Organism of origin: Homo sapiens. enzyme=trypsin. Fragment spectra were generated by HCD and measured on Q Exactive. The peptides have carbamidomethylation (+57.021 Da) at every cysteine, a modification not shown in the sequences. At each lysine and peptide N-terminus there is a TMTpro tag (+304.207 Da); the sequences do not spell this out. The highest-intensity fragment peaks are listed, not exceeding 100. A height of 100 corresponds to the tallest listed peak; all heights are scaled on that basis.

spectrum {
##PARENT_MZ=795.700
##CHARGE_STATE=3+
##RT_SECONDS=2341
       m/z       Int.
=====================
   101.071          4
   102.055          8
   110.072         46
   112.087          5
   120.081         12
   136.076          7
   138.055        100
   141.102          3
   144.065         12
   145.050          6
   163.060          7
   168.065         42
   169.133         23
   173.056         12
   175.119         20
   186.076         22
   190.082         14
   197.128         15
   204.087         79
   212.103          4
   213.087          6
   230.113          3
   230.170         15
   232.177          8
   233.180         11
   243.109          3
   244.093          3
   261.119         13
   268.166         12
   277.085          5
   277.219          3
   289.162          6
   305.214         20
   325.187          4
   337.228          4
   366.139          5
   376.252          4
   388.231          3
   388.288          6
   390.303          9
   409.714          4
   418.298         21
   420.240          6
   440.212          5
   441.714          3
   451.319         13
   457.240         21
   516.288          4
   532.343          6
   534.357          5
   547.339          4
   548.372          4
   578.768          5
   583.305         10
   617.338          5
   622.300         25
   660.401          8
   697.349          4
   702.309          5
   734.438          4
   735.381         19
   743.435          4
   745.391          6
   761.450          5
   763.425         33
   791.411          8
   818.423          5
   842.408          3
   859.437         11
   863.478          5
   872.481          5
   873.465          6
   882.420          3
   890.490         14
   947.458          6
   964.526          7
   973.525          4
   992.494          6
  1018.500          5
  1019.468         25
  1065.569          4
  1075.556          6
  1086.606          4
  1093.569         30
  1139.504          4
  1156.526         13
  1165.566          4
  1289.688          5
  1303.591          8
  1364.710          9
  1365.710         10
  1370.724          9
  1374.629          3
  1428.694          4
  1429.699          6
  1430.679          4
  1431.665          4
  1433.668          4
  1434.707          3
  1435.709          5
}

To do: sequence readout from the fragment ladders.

A neutral mass of 2384.078 Da follows from the precursor at m/z 795.700 with charge 3+.

y series, read from the C-terminus, starting from water plus a proton (19.018):
y1 175.119: +156.101 = R
y2 289.162: +114.043 = N
y3 388.231: +99.069 = V
y4 516.288: +128.057 = Q
y5 617.338: +101.050 = T
y6 745.391: +128.053 = Q
y7 859.437: +114.046 = N
y8 1019.468: +160.031 = C(+57.02)
y9 1156.526: +137.058 = H
y10 1303.591: +147.065 = F
y11 1374.629: +71.038 = A
Gap between the last y ion and the whole peptide (MH+): 1010.46 = a gap, left open

b ladder, starting at 1.007 for a proton, read from the N-terminus:
b1 420.240: +419.233 = D with the terminal +304.21
b3 622.300: +202.060 = maybe A + M, or D + S; order not shown
b4 735.381: +113.081 = L/I
b5 882.420: +147.039 = M(+15.99)

b 882.420 plus y 1374.629 differs from the neutral mass plus two protons by 129.04 = E

That gives D[gap 202.060]LM[+15.9949]EAFHCNQTQVNR; these steps do not settle the rest. Each L may be isoleucine.

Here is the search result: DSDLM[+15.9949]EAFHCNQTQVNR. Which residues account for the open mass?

Gap 202.060 -> SD (202.059)
Its calculated mass is 2384.081 Da, and the precursor gives 2384.078.

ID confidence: confident, 99%
Fragment ions:
mz,ion
101.071,immonium Q
102.055,immonium E
110.072,immonium H
112.087,immonium R-NH3
120.081,immonium F
175.119,y(1)+
289.162,y(2)+
305.214,cleaved tag
388.231,y(3)+
420.240,b(1)+
457.240,int(QTQV)
516.288,y(4)+
578.768,y(9)++
617.338,y(5)+
622.300,b(3)+
735.381,b(4)+
745.391,y(6)+
818.423,b(5)-CH4SO+
842.408,y(7)-NH3+
859.437,y(7)+
882.420,b(5)+
947.458,b(6)-CH4SO+
1018.500,b(7)-CH4SO+
1019.468,y(8)+
1139.504,y(9)-NH3+
1156.526,y(9)+
1165.566,b(8)-CH4SO+
1303.591,y(10)+
1374.629,y(11)+